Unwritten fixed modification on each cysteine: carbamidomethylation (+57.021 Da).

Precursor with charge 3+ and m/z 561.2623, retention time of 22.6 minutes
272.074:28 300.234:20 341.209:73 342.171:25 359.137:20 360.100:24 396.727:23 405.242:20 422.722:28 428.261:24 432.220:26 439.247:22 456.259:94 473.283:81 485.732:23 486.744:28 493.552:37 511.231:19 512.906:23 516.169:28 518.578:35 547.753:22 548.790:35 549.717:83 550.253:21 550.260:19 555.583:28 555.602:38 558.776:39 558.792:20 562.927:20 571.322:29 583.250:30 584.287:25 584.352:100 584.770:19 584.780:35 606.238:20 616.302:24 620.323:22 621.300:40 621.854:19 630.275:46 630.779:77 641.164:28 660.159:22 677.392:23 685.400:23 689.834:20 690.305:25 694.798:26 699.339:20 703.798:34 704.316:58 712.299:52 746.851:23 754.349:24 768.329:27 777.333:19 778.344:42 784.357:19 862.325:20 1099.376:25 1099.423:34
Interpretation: ERGIKPECECFEK
Probability: 99%
Other contenders: none
Formula: C70H112N20O24S2 | Calculated mass: 1680.7600 Da | Matched intensity: 31% | Protein's organism: Candidatus Lokiarchaeum | Observed mass: 1680.765 Da
Peak identities: 584.35: b(5); 456.26: b(4); 549.72: y(8) 2+; 341.21: b(6) 2+; 712.30: y(5); 630.28: b(10) 2+; 583.25: y(4); 555.58: parent-NH3 3+; 768.33: b(12) 2+; 694.80: b(11)-H2O 2+; 690.31: y(11)-NH3 2+; 428.26: a(4); 396.73: b(7)-H2O 2+; 550.26: b(9) 2+

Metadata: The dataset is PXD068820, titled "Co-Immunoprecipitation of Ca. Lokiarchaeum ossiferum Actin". The analysed material came from Candidatus Lokiarchaeum ossiferum. Sample conditions: material: formaldehyde-crosslinked cell lysate; treatment: anti-Lokiactin antibody pull-down; extract: immunoprecipitation, on-bead digest. Cleaved with trypsin. The instrument was timsTOF HT.